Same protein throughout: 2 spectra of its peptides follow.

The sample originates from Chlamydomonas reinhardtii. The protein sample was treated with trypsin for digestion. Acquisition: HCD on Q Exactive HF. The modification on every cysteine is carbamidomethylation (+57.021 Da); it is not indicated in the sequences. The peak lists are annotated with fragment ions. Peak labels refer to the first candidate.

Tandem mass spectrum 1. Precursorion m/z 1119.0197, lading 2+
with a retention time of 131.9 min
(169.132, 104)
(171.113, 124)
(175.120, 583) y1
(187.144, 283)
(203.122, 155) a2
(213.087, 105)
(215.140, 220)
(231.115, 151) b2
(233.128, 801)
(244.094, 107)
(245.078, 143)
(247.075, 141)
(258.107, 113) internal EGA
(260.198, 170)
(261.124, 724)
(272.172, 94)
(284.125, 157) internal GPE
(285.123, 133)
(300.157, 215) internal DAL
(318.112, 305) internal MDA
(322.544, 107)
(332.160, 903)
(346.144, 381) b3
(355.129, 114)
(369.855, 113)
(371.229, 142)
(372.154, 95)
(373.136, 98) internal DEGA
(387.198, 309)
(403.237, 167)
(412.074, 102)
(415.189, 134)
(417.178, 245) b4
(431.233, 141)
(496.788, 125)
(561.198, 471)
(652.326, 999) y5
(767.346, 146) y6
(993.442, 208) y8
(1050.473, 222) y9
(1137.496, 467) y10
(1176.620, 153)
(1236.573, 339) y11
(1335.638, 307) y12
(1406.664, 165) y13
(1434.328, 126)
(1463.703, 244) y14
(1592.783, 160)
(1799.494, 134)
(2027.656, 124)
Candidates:
- VMDALDEGAVVSGPEDGCFIR: confident

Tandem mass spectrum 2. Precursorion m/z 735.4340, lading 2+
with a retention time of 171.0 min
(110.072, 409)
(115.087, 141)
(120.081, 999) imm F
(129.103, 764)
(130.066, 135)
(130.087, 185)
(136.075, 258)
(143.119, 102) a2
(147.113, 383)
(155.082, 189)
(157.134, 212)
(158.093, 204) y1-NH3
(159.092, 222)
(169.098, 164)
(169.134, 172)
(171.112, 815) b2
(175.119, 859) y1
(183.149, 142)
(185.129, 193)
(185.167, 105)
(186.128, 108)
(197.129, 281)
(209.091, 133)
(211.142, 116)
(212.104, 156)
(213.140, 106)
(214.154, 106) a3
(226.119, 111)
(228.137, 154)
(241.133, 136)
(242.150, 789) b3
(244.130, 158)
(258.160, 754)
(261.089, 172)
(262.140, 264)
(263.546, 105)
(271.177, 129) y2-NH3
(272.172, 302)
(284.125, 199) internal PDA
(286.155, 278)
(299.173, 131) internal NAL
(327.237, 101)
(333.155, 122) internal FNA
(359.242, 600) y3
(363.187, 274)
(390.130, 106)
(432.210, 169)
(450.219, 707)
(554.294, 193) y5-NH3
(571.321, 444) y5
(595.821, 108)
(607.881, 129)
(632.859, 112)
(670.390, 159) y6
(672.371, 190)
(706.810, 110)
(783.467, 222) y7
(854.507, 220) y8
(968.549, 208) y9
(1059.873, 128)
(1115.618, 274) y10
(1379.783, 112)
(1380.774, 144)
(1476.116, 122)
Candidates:
- LGAIFNALVPDALR: confident

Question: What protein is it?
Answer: Uncharacterized protein (CHLRE_09g392282v5, A0A2K3DE97).